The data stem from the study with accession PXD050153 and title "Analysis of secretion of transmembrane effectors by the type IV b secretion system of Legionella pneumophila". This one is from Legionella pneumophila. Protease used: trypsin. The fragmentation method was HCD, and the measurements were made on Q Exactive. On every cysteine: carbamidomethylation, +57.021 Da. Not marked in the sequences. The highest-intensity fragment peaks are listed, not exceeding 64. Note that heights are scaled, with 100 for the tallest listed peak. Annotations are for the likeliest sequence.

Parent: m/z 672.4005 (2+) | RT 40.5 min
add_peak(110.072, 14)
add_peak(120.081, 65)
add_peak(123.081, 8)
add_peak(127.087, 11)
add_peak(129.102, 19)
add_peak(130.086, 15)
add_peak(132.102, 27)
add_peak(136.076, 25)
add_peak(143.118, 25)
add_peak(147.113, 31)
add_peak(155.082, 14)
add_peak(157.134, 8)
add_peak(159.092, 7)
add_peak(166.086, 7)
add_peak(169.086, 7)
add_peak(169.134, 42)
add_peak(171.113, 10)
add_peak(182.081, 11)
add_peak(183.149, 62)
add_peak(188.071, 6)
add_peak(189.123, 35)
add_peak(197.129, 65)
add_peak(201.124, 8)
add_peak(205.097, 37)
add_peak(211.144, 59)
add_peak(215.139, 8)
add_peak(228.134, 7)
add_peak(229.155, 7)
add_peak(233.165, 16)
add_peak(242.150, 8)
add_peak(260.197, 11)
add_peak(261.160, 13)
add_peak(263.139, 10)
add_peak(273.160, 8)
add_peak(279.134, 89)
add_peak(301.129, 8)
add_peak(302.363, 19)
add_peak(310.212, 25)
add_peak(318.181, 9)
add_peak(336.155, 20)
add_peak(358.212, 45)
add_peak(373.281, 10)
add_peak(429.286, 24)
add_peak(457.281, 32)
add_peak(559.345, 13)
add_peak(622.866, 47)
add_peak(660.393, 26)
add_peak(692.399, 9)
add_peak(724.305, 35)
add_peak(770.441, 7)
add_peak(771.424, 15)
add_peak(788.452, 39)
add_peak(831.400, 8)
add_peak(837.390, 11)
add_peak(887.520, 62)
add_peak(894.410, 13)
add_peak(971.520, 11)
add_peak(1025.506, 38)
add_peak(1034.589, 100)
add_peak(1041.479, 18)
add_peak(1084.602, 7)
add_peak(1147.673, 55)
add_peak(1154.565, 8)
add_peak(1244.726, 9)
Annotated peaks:
120.081: imm(F)
129.102: y1-H2O
130.086: y1-NH3
147.113: y1
169.134: a2
183.149: int(PL-CO)
197.129: b2
211.144: int(PL)
228.134: int(VQ)
233.165: int(LF-CO)
260.197: y2
261.160: int(LF)
310.212: b3
358.212: int(PLF)
373.281: y3
429.286: a4
457.281: b4
559.345: y5
622.866: y11++
660.393: y6
770.441: y7-H2O
771.424: y7-NH3
788.452: y7
887.520: y8
971.520: b9
1034.589: y9
1084.602: b10
1147.673: y10
1244.726: y11
Proposed peptides:
1. VPLFVQTGELIK (0.99)
Elemental formula: C64H106N14O17
Precursor error: +0.3 ppm
Explained intensity: 61%
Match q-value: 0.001
Source protein: Elongation factor P (efp, Q5ZYS4)
Protein positions: 164-175
Species: Legionella pneumophila
Measured neutral mass: 1342.786 Da
Order not fixed by the main ion series: G8-E9